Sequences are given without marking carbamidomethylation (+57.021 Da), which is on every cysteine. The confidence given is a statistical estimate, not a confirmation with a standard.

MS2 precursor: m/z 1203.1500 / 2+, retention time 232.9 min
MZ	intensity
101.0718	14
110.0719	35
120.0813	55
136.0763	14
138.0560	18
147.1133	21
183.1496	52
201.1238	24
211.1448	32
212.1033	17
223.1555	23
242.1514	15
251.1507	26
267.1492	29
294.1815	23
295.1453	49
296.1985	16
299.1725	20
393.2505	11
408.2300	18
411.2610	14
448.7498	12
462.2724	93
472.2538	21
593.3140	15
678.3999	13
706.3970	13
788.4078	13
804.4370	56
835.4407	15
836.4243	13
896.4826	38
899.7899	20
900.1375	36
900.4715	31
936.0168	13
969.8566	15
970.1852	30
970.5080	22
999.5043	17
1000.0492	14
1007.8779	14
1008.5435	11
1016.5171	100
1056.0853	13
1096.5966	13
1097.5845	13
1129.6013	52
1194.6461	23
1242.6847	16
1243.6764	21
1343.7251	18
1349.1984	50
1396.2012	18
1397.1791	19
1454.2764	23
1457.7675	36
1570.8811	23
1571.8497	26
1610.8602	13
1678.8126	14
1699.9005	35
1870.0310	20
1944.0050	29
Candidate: FFLQGIQ[Deamidated]LNTILPDARDPAFK
Posterior probability: 98%
Mods: deamidation on Q7 | Backbone bonds with an ion: 15 of 20 | Protein match: Lysosome-associated membrane glycoprotein 1 (LAMP1, P11279) | Residues: 299-319 | Order taken from the database: P13-D14, A15-D17, P18-A19
Assignments:
mz,ion
101.07,immonium Q
120.08,immonium F
147.11,y1+
183.15,int. LP-CO
211.14,int. LP
242.15,int. LQ
267.15,a2+
294.18,y2+
295.15,b2+
299.17,int. LQG
408.23,b3+
462.27,y4+
593.31,b5+
678.40,a6+
706.40,b6+
804.44,y7+
835.44,b7+
999.50,y9-NH3+
1016.52,y9+
1056.09,y19++
1129.60,y10+
1194.65,prec-NH3++
1242.68,y11+
1343.73,y12+
1457.77,y13+
1570.88,y14+
1699.90,y15+
1870.03,y17+
1944.01,b17+

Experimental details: This one is from Homo sapiens. HLA class I peptidomes were profiled by immunoprecipitation and LC-MS/MS across several cancer cell lines and primary fibroblasts to examine how protein abundance and turnover shape antigen presentation. Peptides from multiple allelic binding specificities were identified, and binding motifs were determined. Conditions of this sample: material: cells; extract: HLA class I bound peptides (immunoprecipitation); fraction: SCX fraction 3. Method used for fragmentation: HCD.